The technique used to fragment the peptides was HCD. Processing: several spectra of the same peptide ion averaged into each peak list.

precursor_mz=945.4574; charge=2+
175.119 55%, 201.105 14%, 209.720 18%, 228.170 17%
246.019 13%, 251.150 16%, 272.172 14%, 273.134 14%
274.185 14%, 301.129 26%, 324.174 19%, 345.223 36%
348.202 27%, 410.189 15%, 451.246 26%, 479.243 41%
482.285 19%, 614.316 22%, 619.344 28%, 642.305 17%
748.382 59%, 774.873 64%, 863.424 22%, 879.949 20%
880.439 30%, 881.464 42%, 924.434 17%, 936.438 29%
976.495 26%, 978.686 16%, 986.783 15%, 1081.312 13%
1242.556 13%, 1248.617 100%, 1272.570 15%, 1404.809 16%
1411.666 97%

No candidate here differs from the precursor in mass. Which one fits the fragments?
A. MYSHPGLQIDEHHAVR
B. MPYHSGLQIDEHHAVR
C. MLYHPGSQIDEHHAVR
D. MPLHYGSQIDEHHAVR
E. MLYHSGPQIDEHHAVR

MPLHYGSQIDEHHAVR, candidate D.

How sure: 99%
Peak assignments:
- 1248.617: y(11)
- 1411.666: y(12)
- 774.873: y(13)++
- 748.382: y(6)
- 175.119: y(1)
- 479.243: b(4)
- 345.223: y(3)
- 880.439: y(15)++ isotope
- 936.438: precursor-H2O++
- 619.344: y(5)
- 348.202: internal-PLH
- 301.129: internal-HY
- 451.246: a(4)
- 976.495: y(8)
- 614.316: a(5)
- 863.424: y(7)
- 879.949: y(15)++
- 482.285: y(4)
- 324.174: b(3)-H2O
- 642.305: b(5)
- 251.150: internal-LH
- 201.105: a(2)
- 273.134: internal-HY-CO
- 274.185: y(2)